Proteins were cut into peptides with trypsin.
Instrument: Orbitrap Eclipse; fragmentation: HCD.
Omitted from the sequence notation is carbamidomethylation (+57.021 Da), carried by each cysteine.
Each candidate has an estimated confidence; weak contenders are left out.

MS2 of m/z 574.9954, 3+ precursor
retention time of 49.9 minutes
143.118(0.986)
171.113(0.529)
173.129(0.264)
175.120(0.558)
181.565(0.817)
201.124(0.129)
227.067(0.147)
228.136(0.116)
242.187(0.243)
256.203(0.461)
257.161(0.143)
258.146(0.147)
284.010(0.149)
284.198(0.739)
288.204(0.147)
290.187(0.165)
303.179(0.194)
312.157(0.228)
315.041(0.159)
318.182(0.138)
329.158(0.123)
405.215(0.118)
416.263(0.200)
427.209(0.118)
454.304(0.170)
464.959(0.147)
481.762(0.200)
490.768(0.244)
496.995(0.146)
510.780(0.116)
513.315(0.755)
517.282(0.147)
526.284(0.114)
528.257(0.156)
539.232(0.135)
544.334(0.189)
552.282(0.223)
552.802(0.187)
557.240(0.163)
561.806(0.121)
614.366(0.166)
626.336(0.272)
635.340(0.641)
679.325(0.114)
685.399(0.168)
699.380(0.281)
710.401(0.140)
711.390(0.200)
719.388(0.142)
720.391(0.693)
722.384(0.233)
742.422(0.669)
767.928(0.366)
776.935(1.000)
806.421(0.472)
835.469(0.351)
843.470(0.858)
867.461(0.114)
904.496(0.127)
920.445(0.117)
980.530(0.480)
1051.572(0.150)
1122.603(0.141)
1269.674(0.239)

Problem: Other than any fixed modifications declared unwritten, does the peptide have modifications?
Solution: Yep: acetylation on K4.

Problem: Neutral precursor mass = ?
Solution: M = (m/z − 1.00728) × 3 = 1721.964 Da.

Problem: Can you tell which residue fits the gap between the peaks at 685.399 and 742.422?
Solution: The gap comes to 57.023. The residue that fits is glycine (G), residue mass 57.021.

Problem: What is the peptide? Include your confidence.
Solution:
1. AVLK[Acetyl]FAAHTGATPIAGR - almost certain

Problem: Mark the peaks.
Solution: 143.118 = a_2; 171.113 = b_2; 175.120 = y_1; 256.203 = a_3; 257.161 = y_5^2; 284.198 = b_3; 290.187 = K[Acetyl]F-CO internal; 303.179 = y_3; 318.182 = K[Acetyl]F internal; 416.263 = y_4; 427.209 = FAAH internal; 454.304 = b_4; 481.762 = y_10-H2O^2; 490.768 = y_10^2; 513.315 = y_5; 517.282 = y_11-H2O^2; 526.284 = y_11^2; 552.802 = y_12-H2O^2; 561.806 = y_12^2; 614.366 = y_6; 626.336 = y_13-H2O^2; 635.340 = y_13^2; 685.399 = y_7; 711.390 = y_14-H2O^2; 720.391 = y_14^2; 742.422 = y_8; 767.928 = y_15-H2O^2; 776.935 = y_15^2; 843.470 = y_9; 980.530 = y_10; 1051.572 = y_11; 1122.603 = y_12; 1269.674 = y_13